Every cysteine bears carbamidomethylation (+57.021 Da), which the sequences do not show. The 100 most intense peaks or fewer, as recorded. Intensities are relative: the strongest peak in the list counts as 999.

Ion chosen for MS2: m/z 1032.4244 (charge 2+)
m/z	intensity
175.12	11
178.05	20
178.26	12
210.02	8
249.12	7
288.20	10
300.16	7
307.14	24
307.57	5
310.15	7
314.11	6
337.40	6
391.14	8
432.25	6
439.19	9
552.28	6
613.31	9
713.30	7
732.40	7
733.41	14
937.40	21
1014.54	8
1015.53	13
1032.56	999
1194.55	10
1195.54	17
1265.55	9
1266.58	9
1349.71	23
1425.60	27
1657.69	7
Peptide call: FTCTECASGIHSCFVCK (90%)
Modified residues: only the fixed ones
Chemical formula: C85H130N24O28S4
Explained intensity: 8%
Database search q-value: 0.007
Protein: Histone-lysine N-methyltransferase NSD2 (Nsd2, Q8BVE8)
Location: 705-721
Species: Mus musculus
Measured neutral mass: 2062.834 Da
Residues whose order the peaks leave open: F1-T2, C3-E5, C6-A7, S8-I10, H11-S12, C13-V15, C16-K17
Peaks accounted for: b2 = 249.12, y2 = 307.14, b3-18 = 391.14, y5 = 713.30, y7 = 937.40, y10 = 1194.55, y12 = 1425.60

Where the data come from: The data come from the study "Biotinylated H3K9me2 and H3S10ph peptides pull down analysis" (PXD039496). The analysed material came from Mus musculus. Peptides were produced with trypsin as the protease. Instrument = Orbitrap Fusion Lumos. The software merged each recognised isotope cluster into one peak at charge 1.